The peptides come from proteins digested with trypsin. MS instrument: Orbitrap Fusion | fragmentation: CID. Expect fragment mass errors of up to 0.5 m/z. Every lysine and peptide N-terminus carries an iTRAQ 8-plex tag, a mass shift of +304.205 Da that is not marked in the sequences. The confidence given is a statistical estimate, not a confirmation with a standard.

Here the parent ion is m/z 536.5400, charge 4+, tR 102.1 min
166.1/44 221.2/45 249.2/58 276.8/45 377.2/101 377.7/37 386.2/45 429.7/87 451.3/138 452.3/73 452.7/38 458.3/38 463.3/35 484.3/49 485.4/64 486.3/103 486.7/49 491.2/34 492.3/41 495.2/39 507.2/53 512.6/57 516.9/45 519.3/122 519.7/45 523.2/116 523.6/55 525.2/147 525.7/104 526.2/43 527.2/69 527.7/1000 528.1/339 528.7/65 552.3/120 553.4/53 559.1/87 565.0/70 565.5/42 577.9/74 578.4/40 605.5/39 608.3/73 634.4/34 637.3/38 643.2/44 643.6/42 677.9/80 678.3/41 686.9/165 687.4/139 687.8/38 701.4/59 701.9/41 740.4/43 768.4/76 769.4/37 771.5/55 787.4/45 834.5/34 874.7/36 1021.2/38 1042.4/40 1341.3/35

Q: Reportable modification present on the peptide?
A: Negative.

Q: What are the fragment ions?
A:
451.3  y1 +K
552.3  y2 +T
276.8  y2(2+)
577.9  y8(2+)
643.6  y9(2+) +M
686.9  y10(2+) +S
768.4  y11(2+) +Y
507.2  b2 +DS
608.3  b3 +T
771.5  b4 +Y
429.7  b5(2+) +S
525.2  y7-18(2+)
553.4  y2 isotope

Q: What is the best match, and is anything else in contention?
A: DSTYSMSSTLTLTK
How sure: firm, 99%
Alternative assignments: none